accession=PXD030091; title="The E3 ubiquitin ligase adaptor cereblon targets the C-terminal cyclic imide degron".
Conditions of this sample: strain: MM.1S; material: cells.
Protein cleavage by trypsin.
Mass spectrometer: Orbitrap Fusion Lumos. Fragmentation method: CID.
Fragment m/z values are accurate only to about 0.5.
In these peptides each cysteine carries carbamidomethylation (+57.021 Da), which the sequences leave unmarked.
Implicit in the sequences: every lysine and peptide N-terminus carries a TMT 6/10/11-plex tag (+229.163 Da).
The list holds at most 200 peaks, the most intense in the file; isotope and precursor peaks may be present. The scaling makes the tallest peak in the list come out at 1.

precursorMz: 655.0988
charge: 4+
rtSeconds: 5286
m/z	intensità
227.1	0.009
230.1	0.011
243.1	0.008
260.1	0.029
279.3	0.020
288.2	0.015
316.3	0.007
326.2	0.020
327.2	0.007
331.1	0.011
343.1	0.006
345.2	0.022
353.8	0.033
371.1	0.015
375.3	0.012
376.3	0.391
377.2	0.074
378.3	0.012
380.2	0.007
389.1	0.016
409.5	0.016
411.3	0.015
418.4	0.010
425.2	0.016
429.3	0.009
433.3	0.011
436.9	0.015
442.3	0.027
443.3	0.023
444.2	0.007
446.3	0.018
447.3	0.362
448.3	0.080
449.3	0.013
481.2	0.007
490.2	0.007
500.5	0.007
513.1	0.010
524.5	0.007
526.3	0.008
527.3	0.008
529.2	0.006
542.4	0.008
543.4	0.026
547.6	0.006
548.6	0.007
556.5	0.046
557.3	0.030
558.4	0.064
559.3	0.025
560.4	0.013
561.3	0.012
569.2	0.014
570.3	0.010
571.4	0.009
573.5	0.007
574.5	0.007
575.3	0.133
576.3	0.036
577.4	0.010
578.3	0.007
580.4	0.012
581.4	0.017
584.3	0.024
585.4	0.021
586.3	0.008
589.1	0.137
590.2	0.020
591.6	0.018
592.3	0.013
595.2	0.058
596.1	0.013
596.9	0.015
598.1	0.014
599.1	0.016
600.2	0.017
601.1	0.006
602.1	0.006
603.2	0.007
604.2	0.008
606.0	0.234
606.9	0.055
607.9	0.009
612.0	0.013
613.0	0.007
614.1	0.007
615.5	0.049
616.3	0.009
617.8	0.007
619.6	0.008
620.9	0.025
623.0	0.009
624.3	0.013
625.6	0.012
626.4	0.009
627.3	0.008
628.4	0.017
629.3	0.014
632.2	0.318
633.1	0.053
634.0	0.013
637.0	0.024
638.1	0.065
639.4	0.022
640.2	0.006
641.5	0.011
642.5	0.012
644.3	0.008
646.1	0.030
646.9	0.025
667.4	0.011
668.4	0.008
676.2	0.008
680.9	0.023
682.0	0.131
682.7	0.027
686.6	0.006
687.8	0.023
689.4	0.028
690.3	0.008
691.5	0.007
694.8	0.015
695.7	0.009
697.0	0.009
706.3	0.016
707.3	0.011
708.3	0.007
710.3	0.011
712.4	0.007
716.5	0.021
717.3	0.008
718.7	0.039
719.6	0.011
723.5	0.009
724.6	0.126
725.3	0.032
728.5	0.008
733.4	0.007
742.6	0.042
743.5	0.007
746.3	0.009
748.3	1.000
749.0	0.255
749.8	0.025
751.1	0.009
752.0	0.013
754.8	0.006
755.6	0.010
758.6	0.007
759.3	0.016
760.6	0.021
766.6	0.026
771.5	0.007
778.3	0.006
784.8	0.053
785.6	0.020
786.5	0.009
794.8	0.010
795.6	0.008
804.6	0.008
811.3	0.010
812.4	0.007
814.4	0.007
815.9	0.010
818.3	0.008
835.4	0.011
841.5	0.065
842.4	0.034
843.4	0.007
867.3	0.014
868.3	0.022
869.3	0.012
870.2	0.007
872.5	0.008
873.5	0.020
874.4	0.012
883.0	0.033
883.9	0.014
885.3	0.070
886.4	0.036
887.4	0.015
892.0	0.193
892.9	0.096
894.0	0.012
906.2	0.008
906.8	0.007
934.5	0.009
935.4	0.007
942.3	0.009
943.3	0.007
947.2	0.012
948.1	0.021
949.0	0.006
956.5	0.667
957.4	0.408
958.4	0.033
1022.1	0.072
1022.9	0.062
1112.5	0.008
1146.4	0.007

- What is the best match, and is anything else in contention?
  1. TSAAAQLDELMAHLTEMQAK (prob. 0.99)

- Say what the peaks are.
  376.3 y1
377.2 y1 13C
447.3 y2
448.3 y2 13C
575.3 y3
576.3 y3 13C
615.5 b10 2+
716.5 b12 2+
841.5 b14 2+
892.0 b15 2+
956.5 b16 2+
1022.1 b17 2+

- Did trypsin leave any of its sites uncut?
  It has none.

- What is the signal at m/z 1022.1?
  The signal at m/z 1022.1 corresponds to b17 2+, namely the first 17 residues (TSAAAQLDELMAHLTEM), charge 2+.

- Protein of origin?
  Leupaxin (LPXN, O60711, Homo sapiens), residues 87 to 106.

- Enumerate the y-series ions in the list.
  y1, y2 and y3.